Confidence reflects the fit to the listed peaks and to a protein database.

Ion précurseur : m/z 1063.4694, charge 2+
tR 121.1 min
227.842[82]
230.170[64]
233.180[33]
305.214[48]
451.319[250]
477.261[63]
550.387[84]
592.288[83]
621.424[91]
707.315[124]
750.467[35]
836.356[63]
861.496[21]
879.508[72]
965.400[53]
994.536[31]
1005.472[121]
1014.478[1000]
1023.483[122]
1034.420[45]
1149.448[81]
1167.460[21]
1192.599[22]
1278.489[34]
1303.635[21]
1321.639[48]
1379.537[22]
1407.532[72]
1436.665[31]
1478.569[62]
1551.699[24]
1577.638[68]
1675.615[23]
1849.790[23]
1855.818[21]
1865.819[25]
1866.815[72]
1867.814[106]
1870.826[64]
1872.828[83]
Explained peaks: y(1)+ 451.32, y(2)+ 550.39, y(3)+ 621.42, y(4)+ 750.47, y(5)+ 879.51, y(6)+ 994.54, b(2)+ 477.26, b(3)+ 592.29, b(4)+ 707.32, b(5)+ 836.36, b(6)+ 965.40, b(12)+ 1675.62, y(5)-H2O+ 861.50, y(8)-H3PO4+ 1192.60, y(9)-H3PO4+ 1321.64, y(10)-H3PO4+ 1436.67, y(11)-H3PO4+ 1551.70, b(7)-H3PO4+ 1034.42, b(8)-H3PO4+ 1149.45, b(9)-H3PO4+ 1278.49, b(10)-H3PO4+ 1407.53, b(11)-H3PO4+ 1478.57, b(12)-H3PO4+ 1577.64, precursor-H3PO4++ 1014.48, tag ion 305.21
Possible sequences: {"[TMTpro]-GDDDEES[Phospho]DEEAVK[TMTpro]": "99%"}
Formula: C71[13C]14H135N16[15N]4O40P | Intensity explained: 74% | From protein: U4/U6 small nuclear ribonucleoprotein Prp3 (PRPF3, O43395) | Protein positions: 613-625 | Species: Homo sapiens | Measured neutral mass: 2124.924 Da | Stretches of unproven order: G1-D2

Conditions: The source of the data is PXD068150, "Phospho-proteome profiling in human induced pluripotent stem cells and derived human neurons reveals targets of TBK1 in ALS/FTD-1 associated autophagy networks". Sample: Homo sapiens. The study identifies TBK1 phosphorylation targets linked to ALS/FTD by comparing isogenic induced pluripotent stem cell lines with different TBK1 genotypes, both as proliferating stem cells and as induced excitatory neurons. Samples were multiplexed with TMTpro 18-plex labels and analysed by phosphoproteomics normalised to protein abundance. Conditions of this sample: method: TMTpro 18-plex, Orbitrap HCD MS2. Proteolysis was carried out with trypsin. Fragmentation | HCD.